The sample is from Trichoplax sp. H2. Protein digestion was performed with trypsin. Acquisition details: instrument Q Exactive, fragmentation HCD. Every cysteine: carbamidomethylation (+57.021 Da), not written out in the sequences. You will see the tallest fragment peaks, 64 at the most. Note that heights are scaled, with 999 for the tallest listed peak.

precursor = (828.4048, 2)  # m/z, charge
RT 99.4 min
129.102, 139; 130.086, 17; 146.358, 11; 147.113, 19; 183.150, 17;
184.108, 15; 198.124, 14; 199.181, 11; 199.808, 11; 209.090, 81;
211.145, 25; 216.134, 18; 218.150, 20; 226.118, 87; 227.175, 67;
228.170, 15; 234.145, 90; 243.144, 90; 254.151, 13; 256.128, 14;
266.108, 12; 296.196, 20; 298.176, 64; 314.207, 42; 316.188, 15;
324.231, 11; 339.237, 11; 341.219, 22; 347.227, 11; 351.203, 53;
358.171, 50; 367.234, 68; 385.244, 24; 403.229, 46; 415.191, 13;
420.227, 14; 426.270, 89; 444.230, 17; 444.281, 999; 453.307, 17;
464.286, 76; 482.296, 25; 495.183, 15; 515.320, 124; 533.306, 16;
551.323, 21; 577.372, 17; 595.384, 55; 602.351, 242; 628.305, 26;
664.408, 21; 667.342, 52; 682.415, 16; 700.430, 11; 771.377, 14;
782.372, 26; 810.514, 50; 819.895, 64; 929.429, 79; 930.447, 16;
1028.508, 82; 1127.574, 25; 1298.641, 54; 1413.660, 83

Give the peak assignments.
y1-H2O 129.102 | y1-NH3 130.086 | y1 147.113 | y2 218.150 | b2-NH3 226.118 | b2 243.144 | b3 358.171 | y4 403.229 | b4 415.191 | b6 628.305 | y6 667.342 | y14++ 771.377 | y7 782.372 | p-NH3++ 819.895 | y8 929.429 | y9 1028.508 | y10 1127.574 | y12 1298.641 | y13 1413.660

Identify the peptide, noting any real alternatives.
1. NKDGNVVFDTYGQAK (prob. 99%)

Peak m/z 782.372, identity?
Ion y7 is the peak at m/z 782.372: the last 7 residues (DTYGQAK), charge 1+.

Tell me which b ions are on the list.
b2, b3, b4 and b6.

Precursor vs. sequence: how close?
theoretical_mz=828.4048; error=0.0 ppm.